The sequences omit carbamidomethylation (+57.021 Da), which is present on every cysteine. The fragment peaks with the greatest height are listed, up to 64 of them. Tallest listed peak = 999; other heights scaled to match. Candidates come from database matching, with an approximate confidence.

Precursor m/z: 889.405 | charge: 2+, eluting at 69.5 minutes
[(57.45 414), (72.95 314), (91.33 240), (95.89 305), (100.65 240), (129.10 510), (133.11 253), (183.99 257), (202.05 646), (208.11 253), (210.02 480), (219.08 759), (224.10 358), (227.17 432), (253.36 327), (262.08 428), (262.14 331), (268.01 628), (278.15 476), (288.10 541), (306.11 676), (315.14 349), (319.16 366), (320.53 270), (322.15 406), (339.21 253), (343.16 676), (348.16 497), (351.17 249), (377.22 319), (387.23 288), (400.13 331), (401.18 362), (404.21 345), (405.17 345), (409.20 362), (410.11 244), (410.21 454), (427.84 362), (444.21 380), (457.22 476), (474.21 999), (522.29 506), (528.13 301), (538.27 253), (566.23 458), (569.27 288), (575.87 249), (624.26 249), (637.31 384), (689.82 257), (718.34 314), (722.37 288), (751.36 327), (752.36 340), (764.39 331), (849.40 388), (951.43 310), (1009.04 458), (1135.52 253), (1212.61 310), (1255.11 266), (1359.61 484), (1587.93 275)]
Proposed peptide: AM(ox)SIM(ox)NSFINDIFDK
Reliability: confident
Other possibilities: none in contention
Calculated monoisotopic mass: 1776.8063 Da
Share of listed intensity explained: 28%
Cleavages seen: 9 of 14
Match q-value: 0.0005
Source protein: Histone H2B (CHLRE_01g062172v5, A8JCT1)
Organism: Chlamydomonas reinhardtii
Measured neutral mass: 1776.795 Da
Order taken from the database: A1-M2, N6-I9, D14-K15
Fragment annotation: 262.14: y(2); 409.20: y(3); 522.29: y(4); 637.31: y(5); 751.36: y(6); 1359.61: y(11); 219.08: b(2); 306.11: b(3); 566.23: b(5); 129.10: y(1)-H2O; 288.10: b(3)-H2O; 401.18: b(4)-H2O; 343.16: int IND; 348.16: int M(ox)SI

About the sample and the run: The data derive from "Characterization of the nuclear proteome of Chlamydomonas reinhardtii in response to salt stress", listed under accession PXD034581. Organism: Chlamydomonas reinhardtii. Sample conditions: strain: CC-503 cw92 mt+; material: cells; extract: nuclear proteins; medium: TAP medium; time: 24 h. Digestion was done with trypsin. The measurements were made on maXis.